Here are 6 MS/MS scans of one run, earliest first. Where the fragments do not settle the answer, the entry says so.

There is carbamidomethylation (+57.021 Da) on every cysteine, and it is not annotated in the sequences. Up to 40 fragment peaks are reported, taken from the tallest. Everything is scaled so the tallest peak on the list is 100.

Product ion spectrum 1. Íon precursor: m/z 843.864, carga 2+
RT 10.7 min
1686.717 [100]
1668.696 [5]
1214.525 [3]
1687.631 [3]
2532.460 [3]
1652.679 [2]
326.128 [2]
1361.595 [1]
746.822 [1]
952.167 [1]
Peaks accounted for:
ion	m/z
y11	1214.525
y12 +F	1361.595
y13²⁺ +M	746.822
b3 +GHM	326.128
p	1686.717
Hits:
  GHMFPNEHASDTESK (60%)
  none of these (40%)

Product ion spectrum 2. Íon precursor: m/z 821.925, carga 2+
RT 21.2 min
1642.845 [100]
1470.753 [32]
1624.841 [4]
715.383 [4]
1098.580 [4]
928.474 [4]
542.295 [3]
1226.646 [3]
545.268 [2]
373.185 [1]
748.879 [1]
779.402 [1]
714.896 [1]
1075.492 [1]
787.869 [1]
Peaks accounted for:
ion	m/z
y5	542.295
y8 +EEK	928.474
y10 +GL	1098.580
y11 +Q	1226.646
y13 +PF	1470.753
b5	545.268
b7 +GL	715.383
b14²⁺	748.879
p	1642.845
Hits:
  ATPFQGLEEKPNPSK (90%)
Bonds covered: 6 of 14
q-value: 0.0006

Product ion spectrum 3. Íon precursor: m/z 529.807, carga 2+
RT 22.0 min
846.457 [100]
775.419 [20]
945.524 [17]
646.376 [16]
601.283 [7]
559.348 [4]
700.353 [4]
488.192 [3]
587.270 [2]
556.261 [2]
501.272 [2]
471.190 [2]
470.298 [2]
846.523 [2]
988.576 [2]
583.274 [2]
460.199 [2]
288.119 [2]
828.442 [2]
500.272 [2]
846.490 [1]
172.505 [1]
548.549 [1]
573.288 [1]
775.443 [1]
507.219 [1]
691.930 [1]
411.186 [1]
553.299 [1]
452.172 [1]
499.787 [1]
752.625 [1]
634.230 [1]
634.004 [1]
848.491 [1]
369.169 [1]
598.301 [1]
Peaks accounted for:
ion	m/z
y5	559.348
y6 +S	646.376
y7 +E	775.419
y8 +A	846.457
y9 +V	945.524
b5	500.272
b7 +AE	700.353
y4-H2O	470.298
y8-H2O	828.442
b6-H2O	553.299
internal-AES	288.119
Hits:
  LVAESAELVK (99%)
Bonds covered: 6 of 9
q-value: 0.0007

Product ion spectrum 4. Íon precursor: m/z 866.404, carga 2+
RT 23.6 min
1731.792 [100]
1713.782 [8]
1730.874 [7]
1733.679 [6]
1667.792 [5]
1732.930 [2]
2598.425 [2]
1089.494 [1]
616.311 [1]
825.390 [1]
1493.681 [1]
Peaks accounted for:
ion	m/z
y13	1493.681
p	1731.792
Hits:
  HTYEISFADM(+15.99)TTTAK (60%)
  none of these (40%)

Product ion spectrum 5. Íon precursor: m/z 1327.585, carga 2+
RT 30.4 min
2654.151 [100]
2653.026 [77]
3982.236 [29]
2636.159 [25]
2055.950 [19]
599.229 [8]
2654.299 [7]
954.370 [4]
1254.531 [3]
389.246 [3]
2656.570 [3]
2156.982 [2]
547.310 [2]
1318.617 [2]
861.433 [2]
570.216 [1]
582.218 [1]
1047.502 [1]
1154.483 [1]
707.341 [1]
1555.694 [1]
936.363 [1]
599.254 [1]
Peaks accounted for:
ion	m/z
y3 +LEK	389.246
y5 +GT	547.310
y8 +GEQ	861.433
y10 +AD	1047.502
y20	2055.950
y21 +T	2156.982
b6	599.229
b9 +PEE	954.370
b9-H2O	936.363
p	2654.151
Hits:
  (-17.03)-QAEEGTPEEPAADVAEADGEQGTLEK (90%)
Bonds covered: 7 of 25
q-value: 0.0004

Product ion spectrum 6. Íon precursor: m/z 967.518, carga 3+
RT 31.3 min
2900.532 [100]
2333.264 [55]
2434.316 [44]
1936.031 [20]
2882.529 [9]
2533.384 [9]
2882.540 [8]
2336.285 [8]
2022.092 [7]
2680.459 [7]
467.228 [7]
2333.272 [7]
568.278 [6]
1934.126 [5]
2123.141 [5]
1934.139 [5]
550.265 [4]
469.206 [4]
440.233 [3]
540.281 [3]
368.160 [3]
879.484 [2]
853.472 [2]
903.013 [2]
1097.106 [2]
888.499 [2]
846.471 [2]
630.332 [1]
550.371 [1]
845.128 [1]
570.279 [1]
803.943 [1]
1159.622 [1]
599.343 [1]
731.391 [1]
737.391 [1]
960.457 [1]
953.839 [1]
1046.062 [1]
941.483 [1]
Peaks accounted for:
ion	m/z
y19	2022.092
y20 +T	2123.141
y22 +PL	2333.264
y23 +T	2434.316
y24 +V	2533.384
y24³⁺	845.128
y25 +F	2680.459
b3 +YGF	368.160
b4 +V	467.228
b5 +T	568.278
b5-H2O	550.265
a5	540.281
p	2900.532
Hits:
  YGFVTPLTSMVVTKPQGEASQVAHKPK (60%)
  none of these (40%)

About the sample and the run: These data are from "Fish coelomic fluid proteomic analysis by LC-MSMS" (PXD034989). Sample details: organism: Oncorhynchus mykiss. The protease here was trypsin. Measurements were performed with timsTOF Pro as the instrument.